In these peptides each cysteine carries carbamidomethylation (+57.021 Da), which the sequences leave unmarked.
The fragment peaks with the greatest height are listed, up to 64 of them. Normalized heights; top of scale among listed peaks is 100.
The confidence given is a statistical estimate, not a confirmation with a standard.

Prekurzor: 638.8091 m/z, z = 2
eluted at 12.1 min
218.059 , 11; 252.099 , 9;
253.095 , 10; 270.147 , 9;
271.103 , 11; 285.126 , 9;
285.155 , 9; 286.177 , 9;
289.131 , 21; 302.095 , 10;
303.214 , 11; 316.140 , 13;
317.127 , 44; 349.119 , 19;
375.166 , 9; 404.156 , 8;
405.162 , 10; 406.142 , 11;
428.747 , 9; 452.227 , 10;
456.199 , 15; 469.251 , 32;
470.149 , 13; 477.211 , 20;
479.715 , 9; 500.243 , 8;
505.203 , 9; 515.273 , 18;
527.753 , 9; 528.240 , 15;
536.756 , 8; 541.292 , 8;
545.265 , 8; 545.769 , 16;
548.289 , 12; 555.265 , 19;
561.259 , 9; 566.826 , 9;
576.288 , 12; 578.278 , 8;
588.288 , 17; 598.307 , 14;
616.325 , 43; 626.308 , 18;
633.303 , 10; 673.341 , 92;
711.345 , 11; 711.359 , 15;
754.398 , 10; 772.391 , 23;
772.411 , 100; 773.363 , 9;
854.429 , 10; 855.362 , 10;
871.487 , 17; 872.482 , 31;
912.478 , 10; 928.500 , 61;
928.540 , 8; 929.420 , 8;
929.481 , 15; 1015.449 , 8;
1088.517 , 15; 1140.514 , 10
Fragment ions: 317.127 [int CGV] | 349.119 [b(3)] | 406.142 [b(4)] | 452.227 [y(4)-NH3] | 456.199 [int GFHN] | 469.251 [y(4)] | 477.211 [a(5)] | 505.203 [b(5)] | 588.288 [y(11)++] | 616.325 [y(5)] | 673.341 [y(6)] | 772.411 [y(7)] | 871.487 [y(8)] | 928.500 [y(9)] | 1088.517 [y(10)]
Call: TSCGVVGFHNAK [confident, 99%]
Mods: only the fixed ones
Calculated mass: 1275.6030 Da
Bonds covered: 8 of 11
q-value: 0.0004

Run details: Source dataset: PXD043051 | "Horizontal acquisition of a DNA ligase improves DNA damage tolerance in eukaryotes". The sample derives from Adineta vaga. Recorded for this sample: material: whole animal soluble protein extract. For digestion, trypsin was used. Measurements were performed with timsTOF Pro as the instrument.